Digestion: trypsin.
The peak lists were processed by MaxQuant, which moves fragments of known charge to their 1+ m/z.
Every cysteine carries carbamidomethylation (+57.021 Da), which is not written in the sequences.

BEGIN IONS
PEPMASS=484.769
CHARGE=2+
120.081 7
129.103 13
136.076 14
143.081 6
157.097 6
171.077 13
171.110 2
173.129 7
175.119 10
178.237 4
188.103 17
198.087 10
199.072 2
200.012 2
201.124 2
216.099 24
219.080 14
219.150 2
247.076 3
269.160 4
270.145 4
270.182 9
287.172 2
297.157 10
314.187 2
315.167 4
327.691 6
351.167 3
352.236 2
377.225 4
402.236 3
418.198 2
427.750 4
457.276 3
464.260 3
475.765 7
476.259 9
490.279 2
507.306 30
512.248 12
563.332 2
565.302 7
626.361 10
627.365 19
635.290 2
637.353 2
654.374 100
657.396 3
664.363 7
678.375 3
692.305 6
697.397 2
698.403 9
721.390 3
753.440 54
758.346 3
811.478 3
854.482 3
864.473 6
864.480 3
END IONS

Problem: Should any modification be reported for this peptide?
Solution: The answer is no.

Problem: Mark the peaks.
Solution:
* 175.12 = y1
* 507.31 = y4
* 654.37 = y5
* 327.69 = y5^2+
* 753.44 = y6
* 377.23 = y6^2+
* 427.75 = y7^2+
* 216.10 = b2
* 315.17 = b3
* 490.28 = y4-17
* 637.35 = y5-17
* 198.09 = b2-18
* 199.07 = b2-17
* 297.16 = b3-18
* 188.10 = a2
* 287.17 = a3
* 475.77 = parent-18^2+
* 476.26 = parent-17^2+
* 173.13 = internal TV-28
* 201.12 = internal TV
* 120.08 = F immonium

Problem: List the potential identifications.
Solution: NTVFGFKR
Certainty: 0.99
Could also be: none

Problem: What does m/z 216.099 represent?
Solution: Identity of m/z 216.099: b2 - the first 2 residues (NT), charge 1+.

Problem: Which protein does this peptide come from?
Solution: 97 kDa heat shock protein isoform X1 (LOC118263319, A0A9R0E939, Spodoptera frugiperda), residues 65 to 72; number of other genes with the same peptide: 3.

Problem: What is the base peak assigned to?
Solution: The peak at m/z 654.374 comes from y5, that is, the last 5 residues (FGFKR), charge 1+.